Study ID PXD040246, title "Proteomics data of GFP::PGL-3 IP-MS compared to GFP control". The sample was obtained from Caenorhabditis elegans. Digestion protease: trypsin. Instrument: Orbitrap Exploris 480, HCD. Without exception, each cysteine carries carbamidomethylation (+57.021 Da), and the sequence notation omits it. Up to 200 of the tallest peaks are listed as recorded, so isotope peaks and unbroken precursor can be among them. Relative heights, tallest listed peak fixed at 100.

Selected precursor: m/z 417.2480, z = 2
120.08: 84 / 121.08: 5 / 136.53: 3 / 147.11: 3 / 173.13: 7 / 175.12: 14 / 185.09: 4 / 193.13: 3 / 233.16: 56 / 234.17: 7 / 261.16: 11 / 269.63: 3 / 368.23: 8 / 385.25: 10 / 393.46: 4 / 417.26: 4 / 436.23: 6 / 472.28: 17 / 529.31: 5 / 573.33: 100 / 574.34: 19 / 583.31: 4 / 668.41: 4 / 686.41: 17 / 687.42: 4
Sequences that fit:
* FLTSPLR - 99%
PTMs: none; Formula: C39H64N10O10; Precursor error: +0.9 ppm; Protein's organism: Caenorhabditis elegans; Residues the ladder does not order: P5-L6
Peak labels: 573.33: y5+, 120.08: imm(F), 233.16: a2+, 574.34: y5+ 13C, 686.41: y6+, 472.28: y4+, 175.12: y1+, 261.16: b2+, 385.25: y3+, 368.23: y3-NH3+, 234.17: a2+ 13C, 121.08: imm(F) 13C, 185.09: SP internal, 687.42: y6+ 13C, 668.41: y6-H2O+